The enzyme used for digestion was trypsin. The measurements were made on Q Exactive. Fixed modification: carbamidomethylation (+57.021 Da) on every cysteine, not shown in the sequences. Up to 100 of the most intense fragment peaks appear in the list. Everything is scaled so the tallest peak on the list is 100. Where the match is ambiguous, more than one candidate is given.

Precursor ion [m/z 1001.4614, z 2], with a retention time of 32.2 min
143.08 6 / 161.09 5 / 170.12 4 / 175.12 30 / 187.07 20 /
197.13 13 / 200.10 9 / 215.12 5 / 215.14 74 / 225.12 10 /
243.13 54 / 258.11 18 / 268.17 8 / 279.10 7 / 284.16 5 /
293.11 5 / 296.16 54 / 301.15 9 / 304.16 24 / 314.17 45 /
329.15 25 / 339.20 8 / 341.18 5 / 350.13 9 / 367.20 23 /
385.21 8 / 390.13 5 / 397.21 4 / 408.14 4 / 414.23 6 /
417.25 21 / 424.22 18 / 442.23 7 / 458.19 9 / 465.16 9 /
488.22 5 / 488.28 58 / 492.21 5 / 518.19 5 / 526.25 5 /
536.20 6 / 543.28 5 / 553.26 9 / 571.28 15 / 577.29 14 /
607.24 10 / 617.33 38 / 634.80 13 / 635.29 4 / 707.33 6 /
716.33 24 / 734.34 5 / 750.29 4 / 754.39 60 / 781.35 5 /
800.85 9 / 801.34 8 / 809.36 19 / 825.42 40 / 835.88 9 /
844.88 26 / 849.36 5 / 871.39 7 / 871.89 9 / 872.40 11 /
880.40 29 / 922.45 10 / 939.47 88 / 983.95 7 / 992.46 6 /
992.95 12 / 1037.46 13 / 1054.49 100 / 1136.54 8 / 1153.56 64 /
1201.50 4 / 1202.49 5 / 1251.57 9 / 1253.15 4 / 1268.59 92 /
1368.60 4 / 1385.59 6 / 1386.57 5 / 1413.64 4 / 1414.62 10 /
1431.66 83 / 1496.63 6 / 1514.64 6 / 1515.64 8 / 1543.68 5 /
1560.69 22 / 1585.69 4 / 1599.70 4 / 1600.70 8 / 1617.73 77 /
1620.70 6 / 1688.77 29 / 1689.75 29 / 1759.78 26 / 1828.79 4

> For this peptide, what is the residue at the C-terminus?
R = arginine.

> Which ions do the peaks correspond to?
143.08 internal AA; 175.12 y1; 187.07 internal GE; 200.10 internal AAG; 215.14 a2; 225.12 b2-18; 243.13 b2; 258.11 internal AGE; 279.10 internal YD; 293.11 internal EY; 296.16 b3-18; 304.16 y2; 314.17 b3; 329.15 internal VDN; 350.13 internal GEY; 367.20 b4-18; 385.21 b4; 390.13 internal EYD-18; 408.14 internal EYD; 414.23 a5; 417.25 y3; 424.22 b5-18; 442.23 b5; 465.16 internal GEYD; 488.28 y4; 543.28 a6; 553.26 b6-18; 571.28 b6; 577.29 y10^2+; 617.33 y5; 634.80 y11^2+; 707.33 y12-18^2+; 716.33 y12^2+; 734.34 b7; 754.39 y6; 800.85 y14-17^2+; 809.36 y14^2+; 825.42 y7; 835.88 y15-18^2+; 844.88 y15^2+; 849.36 b8; 871.39 y16-18^2+; 871.89 y16-17^2+; 872.40 y16-17^2+ 13C; 880.40 y16^2+; 922.45 y8-17; 939.47 y8; 992.46 parent-18^2+; 992.95 parent-17^2+; 1037.46 y9-17; 1054.49 y9; 1136.54 y10-17; 1153.56 y10; 1251.57 y11-17; 1268.59 y11; 1385.59 b13; 1413.64 y12-18; 1414.62 y12-17; 1431.66 y12; 1496.63 b14-18; 1514.64 b14; 1515.64 b14 13C; 1543.68 y13-17; 1560.69 y13; 1585.69 b15; 1599.70 y14-18; 1600.70 y14-17; 1617.73 y14; 1688.77 y15; 1759.78 y16

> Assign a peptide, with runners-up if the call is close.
{"EIAAGEYDVDNAHEAIER": "confident"}

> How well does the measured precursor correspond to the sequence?
+0.3 ppm, based on a calculated m/z of 1001.4611.

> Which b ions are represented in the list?
b2, b3, b4, b5, b6, b7, b8, b13, b14 and b15.

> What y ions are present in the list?
y1, y2, y3, y4, y5, y6, y7, y8, y9, y10, y11, y12, y13, y14, y15 and y16.

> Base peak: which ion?
It is y9 at m/z 1054.49: the last 9 residues (DNAHEAIER), charge 1+.